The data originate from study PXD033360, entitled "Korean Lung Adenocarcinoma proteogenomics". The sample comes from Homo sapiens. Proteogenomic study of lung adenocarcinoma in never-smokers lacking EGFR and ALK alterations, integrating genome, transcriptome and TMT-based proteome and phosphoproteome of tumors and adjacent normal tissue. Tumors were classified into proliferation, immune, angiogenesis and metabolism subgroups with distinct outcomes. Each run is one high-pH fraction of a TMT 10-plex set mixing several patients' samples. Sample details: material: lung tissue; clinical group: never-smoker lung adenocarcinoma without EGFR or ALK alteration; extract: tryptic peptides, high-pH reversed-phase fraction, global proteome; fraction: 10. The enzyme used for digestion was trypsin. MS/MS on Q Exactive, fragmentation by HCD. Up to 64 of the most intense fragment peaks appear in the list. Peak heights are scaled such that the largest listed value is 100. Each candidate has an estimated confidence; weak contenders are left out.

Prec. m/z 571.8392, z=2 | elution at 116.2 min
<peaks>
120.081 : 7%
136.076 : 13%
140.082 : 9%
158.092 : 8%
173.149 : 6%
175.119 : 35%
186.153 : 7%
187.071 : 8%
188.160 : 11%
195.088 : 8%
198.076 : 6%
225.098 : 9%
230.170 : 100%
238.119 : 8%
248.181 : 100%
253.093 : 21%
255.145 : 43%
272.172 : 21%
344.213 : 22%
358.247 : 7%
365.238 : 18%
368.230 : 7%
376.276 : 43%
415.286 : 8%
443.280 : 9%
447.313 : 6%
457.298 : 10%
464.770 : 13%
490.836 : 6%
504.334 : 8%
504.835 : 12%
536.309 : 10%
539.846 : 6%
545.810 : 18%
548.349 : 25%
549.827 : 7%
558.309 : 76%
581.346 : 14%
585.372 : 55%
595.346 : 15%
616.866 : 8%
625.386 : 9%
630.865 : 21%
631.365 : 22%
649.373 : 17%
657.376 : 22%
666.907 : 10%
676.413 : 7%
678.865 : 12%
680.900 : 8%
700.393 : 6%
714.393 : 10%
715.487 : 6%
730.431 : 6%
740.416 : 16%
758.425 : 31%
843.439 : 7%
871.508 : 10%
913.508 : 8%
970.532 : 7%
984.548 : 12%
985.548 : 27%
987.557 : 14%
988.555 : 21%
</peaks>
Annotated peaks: 175.119 is y1 | 272.172 is y2 | 585.372 is y5 | 700.393 is y6 | 344.213 is b2 | 443.280 is b3 | 558.309 is b4 | 657.376 is b5 | 758.425 is b6 | 871.508 is b7 | 158.092 is y1-NH3 | 255.145 is y2-NH3 | 368.230 is y3-NH3 | 740.416 is b6-H2O | 415.286 is a3 | 730.431 is a6 | 230.170 is cleaved tag
Peptide call: [+229.1629]-GGVDVTLPR
Chance of being right: 99%
Not ruled out: none in contention
Mods: a TMT 6/10/11-plex tag on the N-terminus
Chemical formula: C47[13C]4H88N13[15N]O15
Intensity explained: 42%
Backbone bonds with an ion: 7 of 8
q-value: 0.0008
Source protein: Neuroblast differentiation-associated protein AHNAK (AHNAK, Q09666)
Protein's organism: Homo sapiens
Observed mass: 1141.664 Da